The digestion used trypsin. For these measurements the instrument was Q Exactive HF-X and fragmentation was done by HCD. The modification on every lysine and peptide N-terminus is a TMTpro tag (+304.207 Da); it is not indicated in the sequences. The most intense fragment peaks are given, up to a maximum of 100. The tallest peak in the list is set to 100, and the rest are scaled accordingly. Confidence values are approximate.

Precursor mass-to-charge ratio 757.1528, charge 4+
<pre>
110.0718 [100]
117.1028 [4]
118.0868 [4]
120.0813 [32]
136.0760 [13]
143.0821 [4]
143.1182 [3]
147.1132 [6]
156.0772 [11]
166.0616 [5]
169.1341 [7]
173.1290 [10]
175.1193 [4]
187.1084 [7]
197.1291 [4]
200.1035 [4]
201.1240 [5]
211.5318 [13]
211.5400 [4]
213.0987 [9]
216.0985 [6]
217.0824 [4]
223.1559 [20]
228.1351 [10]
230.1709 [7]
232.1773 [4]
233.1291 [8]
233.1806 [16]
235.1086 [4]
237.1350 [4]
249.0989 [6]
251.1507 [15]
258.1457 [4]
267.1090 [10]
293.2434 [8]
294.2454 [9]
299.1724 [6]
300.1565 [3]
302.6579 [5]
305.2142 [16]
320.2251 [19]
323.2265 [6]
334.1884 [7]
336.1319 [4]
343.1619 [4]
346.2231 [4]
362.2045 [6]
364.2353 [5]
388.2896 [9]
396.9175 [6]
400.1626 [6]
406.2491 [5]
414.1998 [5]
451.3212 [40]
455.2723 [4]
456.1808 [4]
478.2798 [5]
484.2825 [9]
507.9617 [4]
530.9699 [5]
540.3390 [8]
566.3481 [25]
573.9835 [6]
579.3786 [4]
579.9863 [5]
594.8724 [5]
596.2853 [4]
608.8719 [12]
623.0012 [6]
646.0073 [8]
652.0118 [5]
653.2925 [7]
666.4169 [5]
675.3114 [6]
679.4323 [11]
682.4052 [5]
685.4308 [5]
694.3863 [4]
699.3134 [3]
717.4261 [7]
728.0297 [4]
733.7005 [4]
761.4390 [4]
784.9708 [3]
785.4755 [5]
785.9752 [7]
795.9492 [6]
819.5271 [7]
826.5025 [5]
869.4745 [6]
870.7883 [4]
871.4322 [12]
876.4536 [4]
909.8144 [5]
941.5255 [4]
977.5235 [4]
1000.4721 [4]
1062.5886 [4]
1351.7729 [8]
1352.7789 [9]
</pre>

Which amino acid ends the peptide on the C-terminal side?
Lysine (K)

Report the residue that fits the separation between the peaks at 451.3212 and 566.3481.
The observed gap, 115.0269, agrees with the residue mass of aspartate (D), 115.0269.

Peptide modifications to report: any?
None to report.

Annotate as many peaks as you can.
451.32 (y1) | 566.35 (y2) | 679.43 (y3) | 826.50 (y4) | 941.53 (y5) | 540.34 (b5^2+) | 608.87 (b6^2+) | 406.25 (b6^3+) | 682.41 (b7^2+) | 455.27 (b7^3+) | 484.28 (b8^3+) | 761.44 (b9^2+) | 507.96 (b9^3+) | 869.47 (b11^2+) | 579.99 (b11^3+) | 623.00 (b12^3+) | 652.01 (b13^3+) | 795.95 (b10-H2O^2+) | 343.16 (internal APSS) | 110.07 (H immonium) | 120.08 (F immonium) | 305.21 (whole tag)

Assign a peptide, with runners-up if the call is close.
KAPSSHFSASEESMDFLDK, probability 0.99

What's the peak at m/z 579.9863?
m/z: 579.9863 | Ion: b11^3+ | Description: the first 11 residues (KAPSSHFSASE), charge 3+

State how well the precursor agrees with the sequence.
The m/z calculates to 757.1494, so the error is +4.5 ppm.

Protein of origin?
Protein kinase C binding protein 1 (Zmynd8, Q80Y82), residues 477 to 495.